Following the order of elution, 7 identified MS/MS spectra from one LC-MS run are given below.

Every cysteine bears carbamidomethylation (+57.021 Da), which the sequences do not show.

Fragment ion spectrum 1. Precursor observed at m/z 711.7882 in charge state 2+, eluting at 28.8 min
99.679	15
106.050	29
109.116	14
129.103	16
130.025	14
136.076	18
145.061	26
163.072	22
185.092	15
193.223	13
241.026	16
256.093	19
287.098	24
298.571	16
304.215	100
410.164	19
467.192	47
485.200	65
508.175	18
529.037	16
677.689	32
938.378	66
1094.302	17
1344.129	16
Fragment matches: 106.05 = y1 +S, 163.07 = y2 +G, 938.38 = y9, 287.10 = b4, 485.20 = b6 +PT, 508.18 = y5-H2O, 467.19 = b6-H2O, 145.06 = a2, 185.09 = internal PS
Proposed peptide: GDGGPTPSVESM[Oxidation]EGS [strong]
Modified residues: oxidation on M12
Elemental formula: C55H87N15O27S
Calculated mass: 1421.5617 Da

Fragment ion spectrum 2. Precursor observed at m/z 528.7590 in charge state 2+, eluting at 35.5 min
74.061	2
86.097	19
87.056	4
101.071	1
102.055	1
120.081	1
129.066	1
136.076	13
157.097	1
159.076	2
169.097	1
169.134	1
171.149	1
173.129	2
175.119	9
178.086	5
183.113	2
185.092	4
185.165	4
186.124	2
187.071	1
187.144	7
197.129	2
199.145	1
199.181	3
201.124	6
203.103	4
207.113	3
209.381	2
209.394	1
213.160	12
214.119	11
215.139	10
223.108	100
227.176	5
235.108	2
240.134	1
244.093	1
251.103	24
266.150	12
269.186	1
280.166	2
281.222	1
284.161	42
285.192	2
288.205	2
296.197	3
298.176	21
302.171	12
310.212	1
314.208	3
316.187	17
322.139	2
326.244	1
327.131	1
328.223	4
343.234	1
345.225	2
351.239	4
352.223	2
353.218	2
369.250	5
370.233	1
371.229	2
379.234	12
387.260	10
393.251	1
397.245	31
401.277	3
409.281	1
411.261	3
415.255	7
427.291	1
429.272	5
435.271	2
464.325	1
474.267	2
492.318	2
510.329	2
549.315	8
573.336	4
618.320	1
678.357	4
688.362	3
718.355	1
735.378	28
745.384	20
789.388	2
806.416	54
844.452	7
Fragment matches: 175.12 = y1 +R, 288.21 = y2 +L, 435.27 = y3 +F, 549.32 = y4 +N, 678.36 = y5 +E, 735.38 = y6 +G, 806.42 = y7 +A, 251.10 = b2 +SY, 322.14 = b3 +A, 718.36 = y6-NH3, 789.39 = y7-NH3, 223.11 = a2, 101.07 = internal AG-CO, 129.07 = internal AG, 159.08 = internal GE-CO, 187.07 = internal GE, 207.11 = internal YA-CO, 235.11 = internal YA, 244.09 = internal EN, 86.10 = L/I immonium, 87.06 = N immonium, 102.06 = E immonium, 120.08 = F immonium, 136.08 = Y immonium
Proposed peptide: SYAGENFLR [very strong]
Modified residues: none
Elemental formula: C47H69N13O15
Calculated mass: 1055.5036 Da
Likely interfering peptide: GGVVGDVEGLR (2+), giving 214.12 = b3, 345.23 = y3, 474.27 = y4, 573.34 = y5, 688.36 = y6, 745.38 = y7, 844.45 = y8

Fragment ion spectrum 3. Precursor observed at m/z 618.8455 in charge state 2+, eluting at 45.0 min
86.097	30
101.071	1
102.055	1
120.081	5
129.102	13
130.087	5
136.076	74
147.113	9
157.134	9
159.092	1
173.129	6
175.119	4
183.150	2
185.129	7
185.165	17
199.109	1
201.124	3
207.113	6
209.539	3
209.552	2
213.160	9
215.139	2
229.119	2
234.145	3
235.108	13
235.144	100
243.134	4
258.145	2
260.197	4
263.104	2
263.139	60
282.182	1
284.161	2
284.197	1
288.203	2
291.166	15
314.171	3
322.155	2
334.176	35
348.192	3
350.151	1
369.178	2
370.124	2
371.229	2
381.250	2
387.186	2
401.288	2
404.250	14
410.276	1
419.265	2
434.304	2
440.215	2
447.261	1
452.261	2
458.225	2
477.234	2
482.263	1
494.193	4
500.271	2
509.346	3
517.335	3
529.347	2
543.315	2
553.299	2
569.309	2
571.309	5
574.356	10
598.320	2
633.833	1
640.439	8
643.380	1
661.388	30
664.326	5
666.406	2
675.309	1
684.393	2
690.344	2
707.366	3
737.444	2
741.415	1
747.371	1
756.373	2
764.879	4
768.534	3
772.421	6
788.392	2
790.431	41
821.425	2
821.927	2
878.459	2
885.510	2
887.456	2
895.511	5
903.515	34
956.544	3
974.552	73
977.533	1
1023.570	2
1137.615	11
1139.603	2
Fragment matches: 147.11 = y1 +K, 234.15 = y2 +S, 291.17 = y3 +G, 404.25 = y4 +L, 517.34 = y5 +L, 574.36 = y6 +G, 661.39 = y7 +S, 790.43 = y8 +E, 903.52 = y9 +L, 452.26 = y9^2, 974.55 = y10 +A, 1137.62 = y11 +Y, 569.31 = y11^2, 263.14 = b2 +VY, 334.18 = b3 +A, 447.26 = b4 +L, 129.10 = y1-H2O, 130.09 = y1-NH3, 643.38 = y7-H2O, 772.42 = y8-H2O, 885.51 = y9-H2O, 956.54 = y10-H2O, 235.14 = a2, 419.27 = a4, 157.13 = internal AL-CO, 185.13 = internal AL, 207.11 = internal YA-CO, 215.14 = internal LE-CO, 235.11 = internal YA, 243.13 = internal LE, 258.15 = internal SGL, 284.20 = internal GLL, 314.17 = internal ALE, 348.19 = internal YAL, 371.23 = internal SGLL, 387.19 = internal LESG, 477.23 = internal YALE, 86.10 = L/I immonium, 102.06 = E immonium, 136.08 = Y immonium
Proposed peptide: VYALESGLLGSK [very strong]
Modified residues: none
Elemental formula: C56H93N13O18
Calculated mass: 1235.6762 Da

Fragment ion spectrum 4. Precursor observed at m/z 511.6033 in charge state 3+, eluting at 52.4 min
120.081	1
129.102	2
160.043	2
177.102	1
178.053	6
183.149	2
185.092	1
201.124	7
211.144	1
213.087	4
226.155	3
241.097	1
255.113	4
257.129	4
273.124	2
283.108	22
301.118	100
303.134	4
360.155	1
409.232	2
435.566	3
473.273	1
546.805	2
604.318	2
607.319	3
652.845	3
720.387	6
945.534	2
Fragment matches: 720.39 = y6, 945.53 = y8 +PK, 473.27 = y8^2, 546.81 = y9^2 +F, 604.32 = y10^2 +D, 652.85 = y11^2 +P, 435.57 = y11^3, 201.12 = a2, 120.08 = F immonium
Proposed peptide: DIPDFPKPGIMFR [strong]
Modified residues: none
Elemental formula: C72H109N17O18S
Calculated mass: 1531.7857 Da

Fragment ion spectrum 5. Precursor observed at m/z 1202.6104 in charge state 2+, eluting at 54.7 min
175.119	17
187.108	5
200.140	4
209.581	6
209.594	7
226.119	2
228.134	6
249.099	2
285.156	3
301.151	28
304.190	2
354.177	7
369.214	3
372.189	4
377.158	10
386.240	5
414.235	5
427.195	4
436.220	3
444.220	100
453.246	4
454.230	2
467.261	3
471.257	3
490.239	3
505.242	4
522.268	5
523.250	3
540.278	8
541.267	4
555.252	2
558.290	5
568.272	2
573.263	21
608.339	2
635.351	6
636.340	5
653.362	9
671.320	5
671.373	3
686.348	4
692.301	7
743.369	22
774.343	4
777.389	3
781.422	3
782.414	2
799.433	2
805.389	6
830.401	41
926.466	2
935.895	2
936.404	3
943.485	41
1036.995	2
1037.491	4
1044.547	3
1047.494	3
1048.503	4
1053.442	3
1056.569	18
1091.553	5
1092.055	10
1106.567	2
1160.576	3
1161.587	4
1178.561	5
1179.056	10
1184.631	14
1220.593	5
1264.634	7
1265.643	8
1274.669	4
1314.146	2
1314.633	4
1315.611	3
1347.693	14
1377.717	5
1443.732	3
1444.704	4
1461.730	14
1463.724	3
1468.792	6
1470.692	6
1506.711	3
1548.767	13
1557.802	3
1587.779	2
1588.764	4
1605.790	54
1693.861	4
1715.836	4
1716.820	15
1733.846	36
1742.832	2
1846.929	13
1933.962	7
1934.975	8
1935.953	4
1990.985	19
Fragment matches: 175.12 = y1 +R, 444.22 = y4 +PGD, 573.26 = y5 +E, 686.35 = y6 +L, 743.37 = y7 +G, 830.40 = y8 +S, 1056.57 = y10 +IL, 1184.63 = y11 +Q, 1347.69 = y12 +Y, 1548.77 = y14 +SN, 1605.79 = y15 +G, 1733.85 = y16 +Q, 1846.93 = y17 +I, 1933.96 = y18 +S, 1990.99 = y19 +G, 187.11 = b2 +SV, 301.15 = b3 +N, 414.24 = b4 +L, 471.26 = b5 +G, 558.29 = b6 +S, 671.37 = b7 +I, 799.43 = b8 +Q, 943.49 = b10 +GS, 1220.59 = b12 +NY, 1461.73 = b14 +QI, 427.20 = y4-NH3, 555.25 = y5-H2O, 1587.78 = y15-H2O, 1588.76 = y15-NH3, 1715.84 = y16-H2O, 1716.82 = y16-NH3, 453.25 = b5-H2O, 454.23 = b5-NH3, 540.28 = b6-H2O, 541.27 = b6-NH3, 653.36 = b7-H2O, 781.42 = b8-H2O, 926.47 = b10-NH3, 1443.73 = b14-H2O, 1444.70 = b14-NH3, 1557.80 = b15-NH3, 386.24 = a4, 200.14 = internal NL-CO, 228.13 = internal NL, 285.16 = internal NLG, 372.19 = internal NLGS, 1934.98 = y18 iso1
Proposed peptide: SVNLGSIQGSNYQILSGLEPGDR [very strong]
Modified residues: none
Elemental formula: C102H166N30O37
Calculated mass: 2403.2030 Da

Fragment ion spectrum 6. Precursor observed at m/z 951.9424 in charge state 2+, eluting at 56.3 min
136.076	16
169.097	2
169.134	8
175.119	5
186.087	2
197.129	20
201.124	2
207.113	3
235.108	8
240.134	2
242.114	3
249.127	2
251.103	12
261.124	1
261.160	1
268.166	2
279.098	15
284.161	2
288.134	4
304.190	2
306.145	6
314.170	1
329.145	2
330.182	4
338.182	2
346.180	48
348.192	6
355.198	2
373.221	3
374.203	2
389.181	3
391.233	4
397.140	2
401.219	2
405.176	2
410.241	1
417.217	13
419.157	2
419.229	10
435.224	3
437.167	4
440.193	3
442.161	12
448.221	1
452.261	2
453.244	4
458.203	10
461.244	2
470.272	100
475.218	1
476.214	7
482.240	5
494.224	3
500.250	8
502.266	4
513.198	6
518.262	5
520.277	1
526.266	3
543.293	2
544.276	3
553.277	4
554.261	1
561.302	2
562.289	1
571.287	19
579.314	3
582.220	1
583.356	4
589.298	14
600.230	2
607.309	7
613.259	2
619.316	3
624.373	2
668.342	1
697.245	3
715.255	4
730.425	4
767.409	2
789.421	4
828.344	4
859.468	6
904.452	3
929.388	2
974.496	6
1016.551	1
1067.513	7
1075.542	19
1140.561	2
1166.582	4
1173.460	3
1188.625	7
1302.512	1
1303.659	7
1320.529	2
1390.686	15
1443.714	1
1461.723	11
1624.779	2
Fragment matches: 175.12 = y1 +R, 373.22 = y3 +PT, 470.27 = y4 +P, 583.36 = y5 +I, 730.43 = y6 +F, 859.47 = y7 +E, 974.50 = y8 +D, 1075.54 = y9 +T, 1188.63 = y10 +I, 1303.66 = y11 +D, 1390.69 = y12 +S, 1461.72 = y13 +A, 1624.78 = y14 +Y, 279.10 = b2 +DY, 442.16 = b3 +Y, 513.20 = b4 +A, 600.23 = b5 +S, 715.26 = b6 +D, 828.34 = b7 +I, 929.39 = b8 +T, 1173.46 = b10 +DE, 1320.53 = b11 +F, 452.26 = y4-H2O, 453.24 = y4-NH3, 1443.71 = y13-H2O, 582.22 = b5-H2O, 697.25 = b6-H2O, 1302.51 = b11-H2O, 251.10 = a2, 207.11 = internal YA-CO, 235.11 = internal YA, 261.16 = internal FI, 437.17 = internal YASD, 136.08 = Y immonium
Proposed peptide: DYYASDITDEFIPPTR [very strong]
Modified residues: none
Elemental formula: C86H123N19O30
Calculated mass: 1901.8683 Da
Likely interfering peptide: SGVPVIANPGQNTDPAAVVYDGISAAQSR (3+), giving 461.24 = y4, 619.32 = y6, 624.37 = b7, 789.42 = y8, 904.45 = y9, 1067.51 = y10, 1166.58 = y11

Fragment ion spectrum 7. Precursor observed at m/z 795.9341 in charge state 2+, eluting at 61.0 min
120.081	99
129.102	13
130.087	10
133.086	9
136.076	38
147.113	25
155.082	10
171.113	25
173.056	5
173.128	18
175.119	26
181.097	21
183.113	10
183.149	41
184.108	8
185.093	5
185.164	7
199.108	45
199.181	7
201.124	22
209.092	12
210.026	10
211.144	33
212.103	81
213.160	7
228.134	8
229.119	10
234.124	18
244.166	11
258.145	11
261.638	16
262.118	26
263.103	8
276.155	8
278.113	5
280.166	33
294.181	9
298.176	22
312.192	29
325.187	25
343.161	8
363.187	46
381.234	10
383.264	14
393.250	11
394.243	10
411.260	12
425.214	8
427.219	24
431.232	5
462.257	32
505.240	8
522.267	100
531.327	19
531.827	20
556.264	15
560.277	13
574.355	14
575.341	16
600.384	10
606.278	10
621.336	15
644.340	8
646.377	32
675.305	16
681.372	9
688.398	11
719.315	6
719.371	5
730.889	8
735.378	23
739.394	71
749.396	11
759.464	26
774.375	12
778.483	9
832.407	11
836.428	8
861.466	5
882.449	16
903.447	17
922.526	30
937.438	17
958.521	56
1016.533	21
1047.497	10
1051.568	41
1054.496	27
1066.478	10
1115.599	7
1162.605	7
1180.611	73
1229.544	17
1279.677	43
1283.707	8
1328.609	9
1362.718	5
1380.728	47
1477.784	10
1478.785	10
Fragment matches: 147.11 = y1 +K, 276.16 = y2 +E, 363.19 = y3 +S, 462.26 = y4 +V, 575.34 = y5 +I, 646.38 = y6 +A, 759.46 = y7 +L, 922.53 = y8 +Y, 1051.57 = y9 +E, 1180.61 = y10 +E, 1279.68 = y11 +V, 1380.73 = y12 +T, 1477.78 = y13 +P, 739.39 = y13^2, 211.14 = b2 +IP, 312.19 = b3 +T, 411.26 = b4 +V, 832.41 = b7 +EEY, 1016.53 = b9 +LA, 129.10 = y1-H2O, 130.09 = y1-NH3, 258.15 = y2-H2O, 1162.61 = y10-H2O, 1362.72 = y12-H2O, 294.18 = b3-H2O, 393.25 = b4-H2O, 183.15 = a2, 383.26 = a4, 280.17 = internal PTV-H2O, 298.18 = internal PTV, 427.22 = internal PTVE, 556.26 = internal PTVEE, 136.08 = Y immonium, 1478.79 = y13 iso1
Proposed peptide: IPTVEEYLAIVSEK [very strong]
Modified residues: none
Elemental formula: C73H119N15O24
Calculated mass: 1589.8552 Da

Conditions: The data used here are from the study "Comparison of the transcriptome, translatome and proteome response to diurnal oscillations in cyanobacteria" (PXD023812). In terms of species, the sample is from Synechocystis sp. PCC 6803 substr. GT-I. The protease here was trypsin. Fragmentation: HCD; instrument: Q Exactive HF.